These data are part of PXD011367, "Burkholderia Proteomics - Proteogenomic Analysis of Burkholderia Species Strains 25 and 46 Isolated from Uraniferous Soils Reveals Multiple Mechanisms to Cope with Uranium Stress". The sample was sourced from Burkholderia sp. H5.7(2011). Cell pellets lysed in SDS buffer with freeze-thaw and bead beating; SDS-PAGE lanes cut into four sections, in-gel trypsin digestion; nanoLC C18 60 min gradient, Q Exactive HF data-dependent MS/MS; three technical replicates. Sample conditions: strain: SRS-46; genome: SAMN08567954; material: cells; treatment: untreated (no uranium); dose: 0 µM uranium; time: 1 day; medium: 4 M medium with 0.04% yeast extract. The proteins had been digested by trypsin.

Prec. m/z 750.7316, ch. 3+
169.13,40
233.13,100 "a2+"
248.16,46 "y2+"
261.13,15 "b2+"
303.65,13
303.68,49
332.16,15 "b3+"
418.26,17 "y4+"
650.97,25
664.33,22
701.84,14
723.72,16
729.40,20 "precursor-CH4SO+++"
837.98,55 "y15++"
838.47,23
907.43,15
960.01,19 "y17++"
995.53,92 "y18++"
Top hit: M(ox)IAEDKRPASYDNVLLGITK
Posterior probability: 90%
Modified residues: oxidation on M1; Chemical formula: C98H164N26O32S; Theoretical neutral mass: 2249.1726 Da; Share of listed intensity explained: 64%; Bonds covered: 5 of 19; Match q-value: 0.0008; Measured neutral mass: 2249.173 Da